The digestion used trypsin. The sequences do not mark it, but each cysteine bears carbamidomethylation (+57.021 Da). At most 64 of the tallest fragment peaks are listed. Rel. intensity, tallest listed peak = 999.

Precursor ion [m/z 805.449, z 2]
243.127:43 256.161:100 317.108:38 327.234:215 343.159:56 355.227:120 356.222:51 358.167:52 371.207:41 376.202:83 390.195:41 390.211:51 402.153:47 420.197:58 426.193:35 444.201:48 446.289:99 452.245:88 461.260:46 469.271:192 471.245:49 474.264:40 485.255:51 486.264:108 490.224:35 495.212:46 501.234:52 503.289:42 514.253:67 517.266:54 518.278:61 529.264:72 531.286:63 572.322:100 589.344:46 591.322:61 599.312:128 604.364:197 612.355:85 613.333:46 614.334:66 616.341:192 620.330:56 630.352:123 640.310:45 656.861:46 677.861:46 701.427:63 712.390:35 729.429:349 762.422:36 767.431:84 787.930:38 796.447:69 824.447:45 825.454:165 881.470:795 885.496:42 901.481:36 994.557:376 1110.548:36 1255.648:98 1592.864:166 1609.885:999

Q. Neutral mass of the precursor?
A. From (m/z − 1.00728) × 2 we get 1608.883 Da.

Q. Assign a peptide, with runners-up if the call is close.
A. VVGVNFIGGYSALVSK [high]

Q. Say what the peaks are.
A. 446.289 y4, 604.364 y6 +SA, 767.431 y7 +Y, 824.447 y8 +G, 881.470 y9 +G, 994.557 y10 +I, 1255.648 y12 +NF, 677.861 y13^2 +V, 256.161 b3 +VVG, 355.227 b4 +V, 469.271 b5 +N, 616.341 b6 +F, 729.429 b7 +I, 452.245 b5-NH3, 599.312 b6-NH3, 712.390 b7-NH3, 825.454 b9-H2O, 327.234 a4, 701.427 a7, 796.447 prec-H2O^2, 1609.885 prec

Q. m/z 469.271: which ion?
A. Identity of m/z 469.271: b5 - the first 5 residues (VVGVN), charge 1+.

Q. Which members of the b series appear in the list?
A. b3, b4, b5, b6 and b7.

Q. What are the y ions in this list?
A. y4, y6, y7, y8, y9, y10, y12 and y13.

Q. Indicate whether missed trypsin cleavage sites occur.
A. No, none.